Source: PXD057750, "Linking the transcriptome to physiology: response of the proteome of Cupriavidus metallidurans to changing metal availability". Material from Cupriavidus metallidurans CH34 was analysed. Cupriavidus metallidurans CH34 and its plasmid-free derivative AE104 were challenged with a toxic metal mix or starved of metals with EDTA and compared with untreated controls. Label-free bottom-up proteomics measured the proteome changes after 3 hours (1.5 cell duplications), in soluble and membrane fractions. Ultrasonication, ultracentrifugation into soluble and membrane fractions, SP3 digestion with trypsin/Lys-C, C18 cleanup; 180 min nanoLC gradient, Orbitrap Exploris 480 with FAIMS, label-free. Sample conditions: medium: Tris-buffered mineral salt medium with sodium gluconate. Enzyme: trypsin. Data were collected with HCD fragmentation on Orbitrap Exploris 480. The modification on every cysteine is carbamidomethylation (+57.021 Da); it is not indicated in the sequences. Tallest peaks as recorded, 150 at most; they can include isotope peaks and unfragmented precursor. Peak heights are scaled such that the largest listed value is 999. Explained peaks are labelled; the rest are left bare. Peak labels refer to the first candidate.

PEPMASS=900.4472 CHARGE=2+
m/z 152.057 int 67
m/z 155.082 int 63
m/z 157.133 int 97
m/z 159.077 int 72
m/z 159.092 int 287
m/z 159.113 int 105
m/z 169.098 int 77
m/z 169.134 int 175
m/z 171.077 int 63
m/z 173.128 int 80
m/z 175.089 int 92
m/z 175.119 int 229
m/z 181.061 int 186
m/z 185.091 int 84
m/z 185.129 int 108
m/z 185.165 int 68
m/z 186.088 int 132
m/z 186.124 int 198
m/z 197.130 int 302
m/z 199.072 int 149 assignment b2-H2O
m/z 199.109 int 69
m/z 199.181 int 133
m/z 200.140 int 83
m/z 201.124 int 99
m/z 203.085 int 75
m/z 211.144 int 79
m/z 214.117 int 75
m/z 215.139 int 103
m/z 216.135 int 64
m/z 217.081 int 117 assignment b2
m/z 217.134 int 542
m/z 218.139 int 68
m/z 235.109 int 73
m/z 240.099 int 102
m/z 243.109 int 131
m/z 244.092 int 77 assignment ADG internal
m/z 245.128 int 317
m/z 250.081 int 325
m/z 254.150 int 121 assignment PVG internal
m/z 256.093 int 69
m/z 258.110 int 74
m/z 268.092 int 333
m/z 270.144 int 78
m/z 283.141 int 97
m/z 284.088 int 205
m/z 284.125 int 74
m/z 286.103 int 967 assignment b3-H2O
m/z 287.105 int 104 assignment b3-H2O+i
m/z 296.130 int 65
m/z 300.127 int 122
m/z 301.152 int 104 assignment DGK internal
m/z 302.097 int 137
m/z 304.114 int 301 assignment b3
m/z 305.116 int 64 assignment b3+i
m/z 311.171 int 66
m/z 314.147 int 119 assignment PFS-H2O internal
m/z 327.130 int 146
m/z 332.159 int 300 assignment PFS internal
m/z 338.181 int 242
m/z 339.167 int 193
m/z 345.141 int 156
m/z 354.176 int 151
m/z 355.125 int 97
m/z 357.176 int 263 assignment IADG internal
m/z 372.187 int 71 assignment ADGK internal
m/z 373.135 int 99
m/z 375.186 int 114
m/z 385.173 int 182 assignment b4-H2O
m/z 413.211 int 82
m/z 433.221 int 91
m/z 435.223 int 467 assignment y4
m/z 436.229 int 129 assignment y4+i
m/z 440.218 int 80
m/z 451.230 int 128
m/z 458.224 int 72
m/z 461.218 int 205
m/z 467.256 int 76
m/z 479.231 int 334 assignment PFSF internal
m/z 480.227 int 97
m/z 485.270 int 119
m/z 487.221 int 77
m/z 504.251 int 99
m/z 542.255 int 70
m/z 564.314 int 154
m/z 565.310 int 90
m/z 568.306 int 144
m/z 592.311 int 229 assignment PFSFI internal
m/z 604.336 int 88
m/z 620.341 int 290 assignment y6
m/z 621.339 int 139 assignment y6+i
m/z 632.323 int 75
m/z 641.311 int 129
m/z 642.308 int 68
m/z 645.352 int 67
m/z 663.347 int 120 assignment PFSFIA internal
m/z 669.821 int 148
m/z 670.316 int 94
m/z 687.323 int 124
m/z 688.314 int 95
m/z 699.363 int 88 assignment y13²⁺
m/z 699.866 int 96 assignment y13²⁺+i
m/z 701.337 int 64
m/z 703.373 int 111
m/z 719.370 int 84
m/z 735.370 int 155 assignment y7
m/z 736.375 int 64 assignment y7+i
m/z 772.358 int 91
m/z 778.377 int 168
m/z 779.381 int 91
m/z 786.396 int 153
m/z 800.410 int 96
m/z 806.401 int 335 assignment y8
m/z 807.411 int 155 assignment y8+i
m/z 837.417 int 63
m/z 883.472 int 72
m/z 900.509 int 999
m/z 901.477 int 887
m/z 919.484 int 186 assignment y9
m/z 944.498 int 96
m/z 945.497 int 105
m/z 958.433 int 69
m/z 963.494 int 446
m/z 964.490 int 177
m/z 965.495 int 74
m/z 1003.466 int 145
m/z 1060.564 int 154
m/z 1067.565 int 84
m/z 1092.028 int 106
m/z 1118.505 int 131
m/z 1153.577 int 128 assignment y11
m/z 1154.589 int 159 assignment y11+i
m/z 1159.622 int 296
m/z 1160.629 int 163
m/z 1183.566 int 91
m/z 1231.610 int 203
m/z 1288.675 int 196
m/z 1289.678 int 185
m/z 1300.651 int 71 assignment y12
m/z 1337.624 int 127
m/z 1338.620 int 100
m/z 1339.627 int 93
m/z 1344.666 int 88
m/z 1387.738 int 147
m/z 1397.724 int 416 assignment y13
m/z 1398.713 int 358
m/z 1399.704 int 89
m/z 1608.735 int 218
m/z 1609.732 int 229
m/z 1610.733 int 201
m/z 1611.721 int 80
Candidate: ESSVPFSFIADGKPVGY (99%)
Mods: none | Precursor mass error: +1.2 ppm | Explained intensity: 28% | Bonds covered: 10 of 16 | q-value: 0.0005 | Protein: ABC-type transporter, periplasmic component, probable glutamate and aspartate transporter (Rmet_2540, Q1LKA9) | Taxon: Cupriavidus metallidurans | Cleavage: one end was not made by the enzyme | Stretches of unproven order: E1-S2, S7-F8, G12-K13, P14-Y17